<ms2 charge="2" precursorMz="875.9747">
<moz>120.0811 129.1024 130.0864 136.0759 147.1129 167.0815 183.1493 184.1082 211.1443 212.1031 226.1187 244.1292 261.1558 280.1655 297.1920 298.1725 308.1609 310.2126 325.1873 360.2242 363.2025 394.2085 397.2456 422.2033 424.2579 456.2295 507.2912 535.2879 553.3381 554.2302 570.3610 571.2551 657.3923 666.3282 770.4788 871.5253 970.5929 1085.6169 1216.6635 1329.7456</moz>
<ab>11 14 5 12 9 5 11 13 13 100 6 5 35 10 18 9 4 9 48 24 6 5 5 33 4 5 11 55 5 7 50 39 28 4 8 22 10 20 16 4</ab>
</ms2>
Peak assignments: {"y(1) +K": 147.1129, "y(2) +N": 261.1558, "y(3) +V": 360.2242, "y(5) +PI": 570.3610, "y(6) +S": 657.3923, "y(7) +L": 770.4788, "y(8) +T": 871.5253, "y(9) +V": 970.5929, "y(10) +D": 1085.6169, "y(11) +M": 1216.6635, "y(12) +L": 1329.7456, "b(3) +(pyro)-QVP": 308.1609, "b(4) +N": 422.2033, "b(5) +L": 535.2879, "b(6) +M": 666.3282, "y(1)-H2O": 129.1024, "y(1)-NH3": 130.0864, "y(2)-NH3": 244.1292, "y(5)-NH3": 553.3381, "a(3)": 280.1655, "a(4)": 394.2085, "a(5)": 507.2912, "internal PI-CO": 183.1493, "internal PN-CO": 184.1082, "internal PI": 211.1443, "internal PN": 212.1031, "internal PIV": 310.2126, "internal PNL": 325.1873, "internal SPIV": 397.2456, "internal VPNL": 424.2579, "internal PNLM": 456.2295, "internal PNLMD": 571.2551}
Best hit: (pyro)-QVPNLMDVTLSPIVNK
Estimated probability: 0.99
Modifications: cyclisation to pyroglutamate on the N-terminus
Chemical formula: C78H131N19O24S
Calculated mass: 1749.9335 Da
Mass error: +0.8 ppm
Explained intensity: 89%
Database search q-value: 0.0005
Precursor neutral mass: 1749.935 Da

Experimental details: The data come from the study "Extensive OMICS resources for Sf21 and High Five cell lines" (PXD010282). The study's record names Spodoptera frugiperda and Trichoplusia ni. The sample: strain: Sf21; material: cells; extract: tryptic peptides, high pH reversed-phase prefractionated; method: MaxQuant Andromeda peak list, HCD FTMS. Enzyme: trypsin. Fragment peaks have been charge-reduced to 1+ wherever their charge could be determined.